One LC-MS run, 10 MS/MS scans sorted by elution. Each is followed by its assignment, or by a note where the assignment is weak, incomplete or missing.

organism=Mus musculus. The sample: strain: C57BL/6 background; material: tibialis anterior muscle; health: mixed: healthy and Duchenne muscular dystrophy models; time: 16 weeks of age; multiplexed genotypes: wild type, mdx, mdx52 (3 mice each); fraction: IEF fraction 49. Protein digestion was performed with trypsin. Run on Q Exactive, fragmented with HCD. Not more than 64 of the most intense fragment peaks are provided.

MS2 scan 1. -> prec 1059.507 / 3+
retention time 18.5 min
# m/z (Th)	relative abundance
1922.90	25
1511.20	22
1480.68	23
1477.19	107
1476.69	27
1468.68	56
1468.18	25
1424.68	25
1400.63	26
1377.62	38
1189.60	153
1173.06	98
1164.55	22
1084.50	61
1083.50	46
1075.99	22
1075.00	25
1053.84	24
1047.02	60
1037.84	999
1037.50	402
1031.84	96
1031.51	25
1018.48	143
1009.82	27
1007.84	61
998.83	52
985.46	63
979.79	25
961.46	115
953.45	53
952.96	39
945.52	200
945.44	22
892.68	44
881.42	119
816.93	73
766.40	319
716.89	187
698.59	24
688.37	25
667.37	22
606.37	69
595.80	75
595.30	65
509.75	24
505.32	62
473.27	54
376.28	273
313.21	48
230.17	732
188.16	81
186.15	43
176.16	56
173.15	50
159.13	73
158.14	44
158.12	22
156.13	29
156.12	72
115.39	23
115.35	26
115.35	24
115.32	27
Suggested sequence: (+229.16)-M(+15.99)C(+57.02)K(+229.16)DEDEC(+57.02)AEGK(+229.16)HDC(+57.02)TEK(+229.16) isolated at M+2 99%
Ion assignments:
cleaved tag 230.17
y1 376.28
y2 505.32
y6++ 509.75
y3 606.37
GK(+229.16)HD internal 667.37
y7++ 688.37
y8++ 716.89
y4 766.40
y10++ 816.93
y5 881.42
b4-CH4SO 945.52
y12++ 961.46
y6 1018.48
p-CH4SO+++ 1037.50
p-CH4SO+++ 13C 1037.84
y14++ 1083.50
b6-CH4SO 1189.60

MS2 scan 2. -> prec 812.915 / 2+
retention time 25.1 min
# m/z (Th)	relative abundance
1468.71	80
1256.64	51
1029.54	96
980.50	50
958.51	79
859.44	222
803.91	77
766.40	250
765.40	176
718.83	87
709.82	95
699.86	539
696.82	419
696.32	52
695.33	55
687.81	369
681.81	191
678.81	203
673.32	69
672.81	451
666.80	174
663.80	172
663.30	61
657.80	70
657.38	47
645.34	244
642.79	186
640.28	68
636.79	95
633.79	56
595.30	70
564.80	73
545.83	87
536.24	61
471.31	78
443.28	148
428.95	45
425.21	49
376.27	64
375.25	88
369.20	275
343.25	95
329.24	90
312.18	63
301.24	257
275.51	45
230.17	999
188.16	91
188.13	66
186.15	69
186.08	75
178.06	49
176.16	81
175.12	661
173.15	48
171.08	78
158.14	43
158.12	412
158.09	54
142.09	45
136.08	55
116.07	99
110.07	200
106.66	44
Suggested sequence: (+229.16)-VNSDVDVAPEGHR isolated at M+1 90%
Ion assignments:
immonium H 110.07
y1-NH3 158.09
y1 175.12
cleaved tag 230.17
a1 301.24
y2 312.18
b1 329.24
y3 369.20
b2 443.28
y5 595.30
b4 645.34
y7 765.40
y7 13C 766.40
p-NH3++ 803.91
b6 859.44
b7 958.51
b8 1029.54

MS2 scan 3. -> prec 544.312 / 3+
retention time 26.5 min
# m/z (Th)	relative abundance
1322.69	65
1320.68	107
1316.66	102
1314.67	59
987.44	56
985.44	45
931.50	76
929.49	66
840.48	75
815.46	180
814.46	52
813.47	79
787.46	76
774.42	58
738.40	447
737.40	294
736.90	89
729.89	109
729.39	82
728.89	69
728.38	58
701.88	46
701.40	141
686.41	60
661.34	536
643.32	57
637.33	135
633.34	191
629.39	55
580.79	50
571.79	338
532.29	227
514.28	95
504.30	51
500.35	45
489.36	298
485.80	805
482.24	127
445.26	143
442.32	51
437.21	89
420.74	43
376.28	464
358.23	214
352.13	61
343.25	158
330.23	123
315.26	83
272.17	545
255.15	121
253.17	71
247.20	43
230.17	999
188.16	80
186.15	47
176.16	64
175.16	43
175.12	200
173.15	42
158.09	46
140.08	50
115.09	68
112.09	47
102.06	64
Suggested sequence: (+229.16)-QSSEIRDD(-18.01)IK(+229.16) 80% / (+229.16)-QSSEIRD(-18.01)DIK(+229.16) 10%
Ion assignments, taking the likeliest candidate:
immonium E 102.06
immonium R-NH3 112.09
cleaved tag 230.17
a1 330.23
b1 358.23
y1 376.28
y5-NH3++ 420.74
b2 445.26
IRDD(-18.01) internal 482.24
y6++ 485.80
y2 489.36
a3 504.30
b3-H2O 514.28
b3 532.29
b8++ 571.79
a4 633.34
b4-H2O 643.32
b4 661.34
y4 701.40
b5 774.42
y5-NH3 840.48

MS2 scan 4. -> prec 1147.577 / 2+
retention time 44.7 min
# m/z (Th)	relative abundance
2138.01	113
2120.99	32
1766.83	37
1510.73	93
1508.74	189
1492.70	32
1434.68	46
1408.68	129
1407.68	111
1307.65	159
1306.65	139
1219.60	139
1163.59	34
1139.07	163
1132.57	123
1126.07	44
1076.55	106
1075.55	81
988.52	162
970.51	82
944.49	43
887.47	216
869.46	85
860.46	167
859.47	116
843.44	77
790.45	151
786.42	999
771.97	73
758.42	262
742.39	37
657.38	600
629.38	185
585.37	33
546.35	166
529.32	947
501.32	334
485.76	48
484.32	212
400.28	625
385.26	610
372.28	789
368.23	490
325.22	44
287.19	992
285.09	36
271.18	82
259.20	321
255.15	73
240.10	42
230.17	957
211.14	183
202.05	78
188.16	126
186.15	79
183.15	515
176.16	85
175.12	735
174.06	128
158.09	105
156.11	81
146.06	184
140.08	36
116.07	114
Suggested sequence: (+229.16)-GLEQETTSSGSQGW(+31.99)TVPIR 85% / another sequence or form 15%
Ion assignments:
y1-NH3 158.09
y1 175.12
PI-CO internal 183.15
PI internal 211.14
cleaved tag 230.17
a1 259.20
y2-NH3 271.18
b1 287.19
y3-NH3 368.23
a2 372.28
y3 385.26
b2 400.28
y4 484.32
a3 501.32
b3 529.32
y5 585.37
a4 629.38
b4 657.38
a5 758.42
b5 786.42
y7-NH3 843.44
a6 859.47
y7 860.46
b6-H2O 869.46
b6 887.47
b7-H2O 970.51
b7 988.52
b8 1075.55
b8 13C 1076.55
y10 1132.57
p-NH3++ 1139.07
b10 1219.60
y13 1407.68
y13 13C 1408.68
b12 1434.68
y14 1508.74

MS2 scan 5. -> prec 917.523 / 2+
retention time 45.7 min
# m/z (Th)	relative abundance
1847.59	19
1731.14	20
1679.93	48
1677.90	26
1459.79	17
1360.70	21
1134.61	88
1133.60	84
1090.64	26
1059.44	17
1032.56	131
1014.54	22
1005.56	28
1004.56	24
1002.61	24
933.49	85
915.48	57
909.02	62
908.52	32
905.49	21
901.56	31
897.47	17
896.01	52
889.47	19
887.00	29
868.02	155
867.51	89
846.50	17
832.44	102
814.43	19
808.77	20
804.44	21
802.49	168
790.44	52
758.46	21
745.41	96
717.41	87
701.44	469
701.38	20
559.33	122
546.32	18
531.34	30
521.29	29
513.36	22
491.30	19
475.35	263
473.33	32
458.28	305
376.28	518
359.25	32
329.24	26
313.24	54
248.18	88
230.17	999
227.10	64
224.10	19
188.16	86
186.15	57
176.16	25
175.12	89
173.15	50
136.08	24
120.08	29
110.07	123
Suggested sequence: (+229.16)-K(+100.02)TWSTVTPEVK(+229.16) 90%
Ion assignments:
PE internal 227.10
cleaved tag 230.17
y1-NH3 359.25
y1 376.28
b1 458.28
y2 475.35
a2 531.34
b2 559.33
y4 701.44
a3 717.41
b3 745.41
y5 802.49
b4-H2O 814.43
b4 832.44
y6 901.56
a5 905.49
p-H2O++ 908.52
p-NH3++ 909.02
b5-H2O 915.48
b5 933.49
y7 1002.61
a6 1004.56
a6 13C 1005.56
b6-H2O 1014.54
b6 1032.56
b7 1133.60
b7 13C 1134.61

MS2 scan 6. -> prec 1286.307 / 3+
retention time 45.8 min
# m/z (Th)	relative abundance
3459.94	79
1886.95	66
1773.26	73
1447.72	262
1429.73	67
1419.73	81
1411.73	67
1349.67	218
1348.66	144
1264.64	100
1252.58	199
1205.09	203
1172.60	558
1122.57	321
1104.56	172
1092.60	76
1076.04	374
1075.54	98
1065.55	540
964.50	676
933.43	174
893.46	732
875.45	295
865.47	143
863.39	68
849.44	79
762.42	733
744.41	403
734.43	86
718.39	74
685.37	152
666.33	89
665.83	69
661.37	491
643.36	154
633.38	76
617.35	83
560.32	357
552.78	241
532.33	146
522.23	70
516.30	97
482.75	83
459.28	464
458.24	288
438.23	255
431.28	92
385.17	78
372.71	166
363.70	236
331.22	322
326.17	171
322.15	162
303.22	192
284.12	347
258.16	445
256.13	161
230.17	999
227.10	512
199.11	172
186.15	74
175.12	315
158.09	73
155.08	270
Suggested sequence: (+229.16)-TQTTTMATGPEVPPPWK(+229.16)QEGYVASSTEAEM(+15.99)R isolated at M+2 65% / (+229.16)-TQTTTMATGPEVPPPWK(+229.16)Q(+0.98)EGYVASSTEAEM(+15.99)R isolated at M+1 35%
Ion assignments, taking the likeliest candidate:
GP internal 155.08
y1-NH3 158.09
y1 175.12
PE-CO internal 199.11
PE internal 227.10
cleaved tag 230.17
TGP internal 256.13
y2-CH4SO 258.16
GPE internal 284.12
a1 303.22
y2 322.15
PEV internal 326.17
b1 331.22
TGPE internal 385.17
a2 431.28
y4-CH4SO 458.24
b2 459.28
y4 522.23
a3 532.33
b3 560.32
a4 633.38
b4-H2O 643.36
b4 661.37
a5 734.43
b5-H2O 744.41
b5 762.42
a6 865.47
b6-H2O 875.45
b6 893.46
y9-CH4SO 933.43
b7 964.50
b8 1065.55
b9-H2O 1104.56
b9 1122.57
y12-CH4SO 1252.58
b11 1348.66
b11 13C 1349.67
a12 1419.73
b12 1447.72

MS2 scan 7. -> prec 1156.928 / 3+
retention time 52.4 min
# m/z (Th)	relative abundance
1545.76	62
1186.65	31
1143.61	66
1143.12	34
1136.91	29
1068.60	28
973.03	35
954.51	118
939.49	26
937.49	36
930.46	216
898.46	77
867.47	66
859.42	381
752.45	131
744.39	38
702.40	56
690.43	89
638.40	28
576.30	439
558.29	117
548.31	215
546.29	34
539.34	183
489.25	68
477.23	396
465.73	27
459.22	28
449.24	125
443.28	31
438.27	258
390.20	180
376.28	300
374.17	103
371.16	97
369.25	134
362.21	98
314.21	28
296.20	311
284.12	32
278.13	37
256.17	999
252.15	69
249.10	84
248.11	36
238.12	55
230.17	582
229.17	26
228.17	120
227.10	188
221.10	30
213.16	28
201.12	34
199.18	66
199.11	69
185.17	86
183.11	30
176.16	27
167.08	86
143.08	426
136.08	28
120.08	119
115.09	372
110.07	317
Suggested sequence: (+229.16)-C(+57.02)SVPADAPEFIQHRVNAYNLSDNVYK(+229.16) isolated at M+3 75% / (+229.16)-C(+57.02)SVPADAPEFIQ(+0.98)HRVNAYNLSDNVYK(+229.16) isolated at M+2 10% / another sequence or form 15%
Ion assignments, taking the likeliest candidate:
immonium H 110.07
immonium F 120.08
immonium Y 136.08
LS-H2O internal 183.11
PE-CO internal 199.11
LS internal 201.12
PE internal 227.10
cleaved tag 230.17
PAD internal 284.12
a1 362.21
PEF internal 374.17
y1 376.28
b1 390.20
a2 449.24
b2-H2O 459.22
b2 477.23
y2 539.34
a3 548.31
b3-H2O 558.29
b3 576.30
y3 638.40
b5 744.39
y4 752.45
b6 859.42
y5 867.47
b7 930.46
y6-NH3 937.49
y6 954.51
b25++ 1545.76

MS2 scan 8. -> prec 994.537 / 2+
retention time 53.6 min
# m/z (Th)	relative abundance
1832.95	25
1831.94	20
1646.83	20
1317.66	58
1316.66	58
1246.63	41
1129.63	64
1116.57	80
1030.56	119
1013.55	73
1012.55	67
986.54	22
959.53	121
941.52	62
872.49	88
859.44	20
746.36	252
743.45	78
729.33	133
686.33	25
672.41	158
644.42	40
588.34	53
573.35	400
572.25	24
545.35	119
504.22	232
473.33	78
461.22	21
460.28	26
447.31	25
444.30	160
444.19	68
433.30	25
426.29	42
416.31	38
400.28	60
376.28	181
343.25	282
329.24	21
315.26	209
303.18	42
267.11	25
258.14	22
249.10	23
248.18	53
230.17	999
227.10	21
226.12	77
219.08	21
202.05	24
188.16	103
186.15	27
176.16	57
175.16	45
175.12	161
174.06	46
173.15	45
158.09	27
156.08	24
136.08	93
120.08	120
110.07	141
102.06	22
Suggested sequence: (+229.16)-LTEVAESAVIPQW(+31.99)QR 90%
Ion assignments:
immonium E 102.06
y1-NH3 158.09
y1 175.12
PQ internal 226.12
cleaved tag 230.17
SAV internal 258.14
y2 303.18
a1 315.26
b1 343.25
a2 416.31
b2-H2O 426.29
PQW(+31.99) internal 444.19
b2 444.30
y3-NH3 504.22
a3 545.35
PQW(+31.99)Q internal 572.25
b3 573.35
a4 644.42
b4 672.41
y5-NH3 729.33
b5 743.45
y5 746.36
y6 859.44
b6 872.49
b7-H2O 941.52
b7 959.53
b8-H2O 1012.55
b8-H2O 13C 1013.55
b8 1030.56
y9 1116.57
b9 1129.63
y11 1316.66
y11 13C 1317.66

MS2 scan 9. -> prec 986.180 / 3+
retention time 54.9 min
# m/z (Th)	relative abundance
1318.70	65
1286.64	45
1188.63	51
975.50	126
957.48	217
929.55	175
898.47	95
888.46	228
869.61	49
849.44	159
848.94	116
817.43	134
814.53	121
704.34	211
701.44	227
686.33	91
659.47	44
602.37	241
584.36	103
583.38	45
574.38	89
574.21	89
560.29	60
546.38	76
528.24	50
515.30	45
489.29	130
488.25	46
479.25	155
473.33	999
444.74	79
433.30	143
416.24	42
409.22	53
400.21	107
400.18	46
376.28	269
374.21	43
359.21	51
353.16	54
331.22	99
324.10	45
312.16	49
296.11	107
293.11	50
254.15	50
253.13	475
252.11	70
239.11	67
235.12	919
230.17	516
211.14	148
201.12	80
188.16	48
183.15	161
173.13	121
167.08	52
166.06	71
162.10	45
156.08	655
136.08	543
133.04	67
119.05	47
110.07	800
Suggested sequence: (+229.16)-NSEGSLASLEC(+57.02)YVPSTNQWQPK(+229.16) isolated at M+3 60% / (+229.16)-NSEGSLASLEC(+57.02)YVPSTNQWQ(+0.98)PK(+229.16) isolated at M+2 20% / another sequence or form 20%
Ion assignments, taking the likeliest candidate:
immonium C(cam) 133.04
immonium Y 136.08
cleaved tag 230.17
y1 376.28
PSTN internal 400.18
y2 473.33
PSTNQ internal 528.24
b3 560.29
y3-H2O 583.38
y3-NH3 584.36
b5-H2O 686.33
b5 704.34
b6 817.43
b7 888.46
b8-H2O 957.48
b8 975.50

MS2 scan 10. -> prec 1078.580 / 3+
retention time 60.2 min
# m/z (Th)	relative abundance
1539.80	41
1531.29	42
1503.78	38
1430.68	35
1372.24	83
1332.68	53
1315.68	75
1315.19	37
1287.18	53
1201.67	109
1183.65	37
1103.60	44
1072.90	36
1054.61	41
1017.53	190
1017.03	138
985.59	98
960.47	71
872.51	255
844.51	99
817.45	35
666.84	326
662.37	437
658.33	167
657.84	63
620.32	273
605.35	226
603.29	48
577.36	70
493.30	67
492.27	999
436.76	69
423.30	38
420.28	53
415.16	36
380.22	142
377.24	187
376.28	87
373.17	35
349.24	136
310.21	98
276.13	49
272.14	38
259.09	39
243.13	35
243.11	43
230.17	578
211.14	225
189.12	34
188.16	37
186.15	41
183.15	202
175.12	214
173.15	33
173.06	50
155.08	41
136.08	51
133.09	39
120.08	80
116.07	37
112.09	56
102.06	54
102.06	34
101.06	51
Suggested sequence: (+229.16)-FDLGPLLSEPLVLYN(+0.98)QNLSNRPSFNR 90%
Ion assignments:
immonium E 102.06
immonium R-NH3 112.09
immonium F 120.08
immonium Y 136.08
GP internal 155.08
y1 175.12
PL-CO internal 183.15
PL internal 211.14
cleaved tag 230.17
QN internal 243.11
y2-NH3 272.14
PLV internal 310.21
a1 349.24
b1 377.24
PLVL internal 423.30
b2 492.27
a3 577.36
y5-NH3 603.29
b3 605.35
y5 620.32
y11-H2O++ 657.84
y11-NH3++ 658.33
b4 662.37
y11++ 666.84
a6 844.51
b6 872.51
y8-NH3 960.47
b7 985.59
y17++ 1017.03
y17++ 13C 1017.53
b8-H2O 1054.61
p-NH3+++ 1072.90
b9-H2O 1183.65
b9 1201.67
y23++ 1315.19
y11 1332.68
y12-NH3 1430.68